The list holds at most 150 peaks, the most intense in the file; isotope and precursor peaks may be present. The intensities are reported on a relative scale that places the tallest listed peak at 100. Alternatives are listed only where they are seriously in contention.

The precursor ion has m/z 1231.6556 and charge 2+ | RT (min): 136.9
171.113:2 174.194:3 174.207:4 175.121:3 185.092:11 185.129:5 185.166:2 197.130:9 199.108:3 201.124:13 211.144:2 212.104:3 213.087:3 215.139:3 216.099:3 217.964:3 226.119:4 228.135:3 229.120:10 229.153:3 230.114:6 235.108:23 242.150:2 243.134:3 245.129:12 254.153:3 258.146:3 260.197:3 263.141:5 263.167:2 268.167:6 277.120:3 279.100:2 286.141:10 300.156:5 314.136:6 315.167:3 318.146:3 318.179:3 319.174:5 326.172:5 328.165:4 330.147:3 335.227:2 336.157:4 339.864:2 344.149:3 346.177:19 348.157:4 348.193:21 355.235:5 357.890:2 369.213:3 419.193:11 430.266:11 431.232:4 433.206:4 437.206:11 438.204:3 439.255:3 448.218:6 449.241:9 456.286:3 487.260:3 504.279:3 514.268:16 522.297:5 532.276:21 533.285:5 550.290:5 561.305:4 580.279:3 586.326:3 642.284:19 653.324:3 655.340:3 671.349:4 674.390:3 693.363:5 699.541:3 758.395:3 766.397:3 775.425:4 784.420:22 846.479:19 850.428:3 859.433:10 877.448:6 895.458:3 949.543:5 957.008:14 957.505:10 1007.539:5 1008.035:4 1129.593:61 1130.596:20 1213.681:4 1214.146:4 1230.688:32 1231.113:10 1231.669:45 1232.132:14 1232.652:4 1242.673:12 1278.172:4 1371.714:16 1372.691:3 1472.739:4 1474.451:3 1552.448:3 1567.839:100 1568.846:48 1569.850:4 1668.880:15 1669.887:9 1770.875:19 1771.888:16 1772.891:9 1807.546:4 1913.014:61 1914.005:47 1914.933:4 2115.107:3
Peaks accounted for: y1 +R 175.121 | y3 +SG 319.174 | y4 +E 448.218 | y5 +L 561.305 | y6 +L 674.390 | y7 +T 775.425 | y8 +A 846.479 | y11 +PAD 1129.593 | y12 +L 1242.673 | y13 +E 1371.714 | y15 +PV 1567.839 | y15^2+ 784.420 | y16 +T 1668.880 | y18 +PF 1913.014 | y18^2+ 957.008 | y19^2+ +T 1007.539 | y20 +T 2115.107 | b2 +YA 235.108 | b3 +L 348.193 | b4 +T 449.241 | b5 +T 550.290 | b8 +PFT 895.458 | y7-NH3 758.395 | b4-H2O 431.232 | b5-H2O 532.276 | b8-H2O 877.448 | b17-H2O 1770.875 | a5 522.297 | internal-TP-CO 171.113 | internal-AL 185.129 | internal-PV 197.130 | internal-TP 199.108 | internal-VE-CO 201.124 | internal-LP 211.144 | internal-LT 215.139 | internal-VE 229.120 | internal-EL 243.134 | internal-PF 245.129 | internal-TTP 300.156 | internal-PVE 326.172 | internal-TPF-H2O 328.165 | internal-TPF 346.177 | internal-PVEL 439.255 | b5-H2O isotope 533.285 | y18^2+ isotope 957.505 | y19^2+ isotope 1008.035 | y11 isotope 1130.596 | y15 isotope 1568.846 | y15 2nd isotope 1569.850 | y16 isotope 1669.887 | b17-H2O isotope 1771.888 | b17-H2O 2nd isotope 1772.891 | y18 isotope 1914.005
Call: YALTTPFTPVELPADATLLESGR - 99%
Formula: C112H176N26O36
Calculated mass: 2461.2741 Da
Mass error: +9.2 ppm
Cleavages seen: 16 of 22
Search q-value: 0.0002
Protein: Uncharacterized protein (NEMVEDRAFT_v1g213955, A7SL33)
Position in protein: 95-117
Protein's organism: Nematostella vectensis
Precursor neutral mass: 2461.297 Da
Residues whose order the peaks leave open: Y1-A2, P6-F7, P9-V10, P13-D15, S21-G22

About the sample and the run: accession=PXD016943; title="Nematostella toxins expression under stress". The sample was taken from Nematostella vectensis. Experimental condition: material: whole polyps (3 females pooled); strain: North Carolina population; treatment: control (20 °C, normal conditions). enzyme=trypsin. The instrument was Q Exactive, and the fragmentation method was HCD.